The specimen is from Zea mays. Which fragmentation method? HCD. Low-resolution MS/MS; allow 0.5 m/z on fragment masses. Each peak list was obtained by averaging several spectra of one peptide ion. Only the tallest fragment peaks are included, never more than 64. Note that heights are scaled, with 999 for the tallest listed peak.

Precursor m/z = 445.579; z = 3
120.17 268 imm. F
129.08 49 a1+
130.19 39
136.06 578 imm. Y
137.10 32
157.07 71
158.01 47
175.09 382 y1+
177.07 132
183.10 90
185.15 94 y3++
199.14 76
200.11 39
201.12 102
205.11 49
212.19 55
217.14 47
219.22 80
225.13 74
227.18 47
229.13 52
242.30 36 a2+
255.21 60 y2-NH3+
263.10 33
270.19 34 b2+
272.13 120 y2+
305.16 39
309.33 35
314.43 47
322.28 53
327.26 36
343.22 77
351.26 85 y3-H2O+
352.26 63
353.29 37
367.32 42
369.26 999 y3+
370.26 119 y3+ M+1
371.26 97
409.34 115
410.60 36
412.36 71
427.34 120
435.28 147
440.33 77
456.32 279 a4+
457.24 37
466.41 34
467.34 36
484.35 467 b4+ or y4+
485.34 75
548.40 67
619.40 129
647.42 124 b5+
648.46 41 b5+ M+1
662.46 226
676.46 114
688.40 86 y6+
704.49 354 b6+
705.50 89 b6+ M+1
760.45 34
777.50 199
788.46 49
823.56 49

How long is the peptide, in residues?
Residue count: 11.

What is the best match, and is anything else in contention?
RITLYGFDPPR [0.99]